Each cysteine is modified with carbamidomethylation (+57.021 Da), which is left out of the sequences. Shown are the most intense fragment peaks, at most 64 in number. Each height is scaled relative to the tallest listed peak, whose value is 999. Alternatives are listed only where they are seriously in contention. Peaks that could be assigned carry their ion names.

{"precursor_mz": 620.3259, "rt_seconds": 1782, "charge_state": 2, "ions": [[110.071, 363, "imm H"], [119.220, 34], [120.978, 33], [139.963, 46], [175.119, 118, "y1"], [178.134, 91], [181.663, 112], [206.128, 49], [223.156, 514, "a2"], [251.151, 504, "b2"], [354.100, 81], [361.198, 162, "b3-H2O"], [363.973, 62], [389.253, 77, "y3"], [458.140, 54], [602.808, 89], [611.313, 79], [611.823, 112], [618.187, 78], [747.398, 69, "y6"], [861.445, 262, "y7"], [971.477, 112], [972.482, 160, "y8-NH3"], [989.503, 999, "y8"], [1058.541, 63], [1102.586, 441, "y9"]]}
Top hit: HLQNTQETLR
Confidence: very high
Monoisotopic mass: 1238.6367 Da
Error: +0.4 ppm
Explained intensity: 77%
Measured neutral mass: 1238.637 Da

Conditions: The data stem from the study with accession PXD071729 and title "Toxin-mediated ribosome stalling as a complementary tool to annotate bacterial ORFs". Sample origin: Mycobacterium tuberculosis H37Rv. The proteins were cleaved with trypsin. Mass spectrometer: Orbitrap Eclipse.